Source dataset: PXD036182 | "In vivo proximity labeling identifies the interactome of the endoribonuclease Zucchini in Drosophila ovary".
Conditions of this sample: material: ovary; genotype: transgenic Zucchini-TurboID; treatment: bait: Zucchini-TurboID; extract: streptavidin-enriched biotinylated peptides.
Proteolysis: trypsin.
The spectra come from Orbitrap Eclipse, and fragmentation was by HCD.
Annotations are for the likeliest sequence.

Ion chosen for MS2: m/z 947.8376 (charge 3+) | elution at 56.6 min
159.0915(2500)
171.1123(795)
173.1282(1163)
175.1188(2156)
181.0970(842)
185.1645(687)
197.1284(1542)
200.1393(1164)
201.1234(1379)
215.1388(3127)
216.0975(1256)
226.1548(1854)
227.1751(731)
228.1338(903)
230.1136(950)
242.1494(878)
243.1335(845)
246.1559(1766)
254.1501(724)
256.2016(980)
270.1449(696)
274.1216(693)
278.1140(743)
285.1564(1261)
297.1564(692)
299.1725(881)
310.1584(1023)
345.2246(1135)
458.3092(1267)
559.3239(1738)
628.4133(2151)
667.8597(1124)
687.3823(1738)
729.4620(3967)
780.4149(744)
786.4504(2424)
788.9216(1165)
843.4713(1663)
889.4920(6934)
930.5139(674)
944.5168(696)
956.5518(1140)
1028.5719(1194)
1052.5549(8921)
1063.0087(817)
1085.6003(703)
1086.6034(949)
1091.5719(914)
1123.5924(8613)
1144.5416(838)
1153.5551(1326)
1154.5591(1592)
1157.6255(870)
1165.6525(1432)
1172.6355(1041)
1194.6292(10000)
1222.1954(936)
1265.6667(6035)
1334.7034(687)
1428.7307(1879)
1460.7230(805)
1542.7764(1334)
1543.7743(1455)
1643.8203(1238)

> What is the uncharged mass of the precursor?
Applying (m/z − 1.00728) × 3 yields 2840.491 Da.

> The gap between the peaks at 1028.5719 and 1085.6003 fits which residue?
The gap comes to 57.0284. The residue that fits is glycine (G), residue mass 57.0215.

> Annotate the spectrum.
| m/z | ion |
|---|---|
| 175.12 | y1 +R |
| 246.16 | y2 +A |
| 345.22 | y3 +V |
| 458.31 | y4 +L |
| 628.41 | y6 +GL |
| 729.46 | y7 +T |
| 889.49 | y8 +C[Carbamidomethyl] |
| 1052.55 | y9 +Y |
| 1123.59 | y10 +A |
| 1194.63 | y11 +A |
| 1265.67 | y12 +A |
| 1428.73 | y13 +Y |
| 1542.78 | y14 +N |
| 1643.82 | y15 +T |
| 243.13 | b2 +EL |
| 1028.57 | b9 |
| 1085.60 | b10 +G |
| 788.92 | b14^2+ |
| 780.41 | b14-NH3^2+ |
| 215.14 | a2 |
| 171.11 | int. GI |
| 200.14 | int. QV-CO |
| 216.10 | int. TN |
| 226.15 | int. PK |
| 227.18 | int. LL |
| 228.13 | int. QV |
| 242.15 | int. IQ |
| 278.11 | int. NY |
| 285.16 | int. QVG |
| 299.17 | int. GIQ |
| 559.32 | int. PKYGI |
| 687.38 | int. PKYGIQ |
| 1086.60 | b10 M+1 |
| 1543.77 | y14 M+1 |

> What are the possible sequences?
ELPKYGIQVGLTNYAAAYC[Carbamidomethyl]TGLLVAR - 99%

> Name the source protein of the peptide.
Large ribosomal subunit protein uL18 (RpL5, Q9W5R8), residues 82 to 107; number of other genes with the same peptide: 1.

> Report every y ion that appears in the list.
y1, y2, y3, y4, y6, y7, y8, y9, y10, y11, y12, y13, y14 and y15.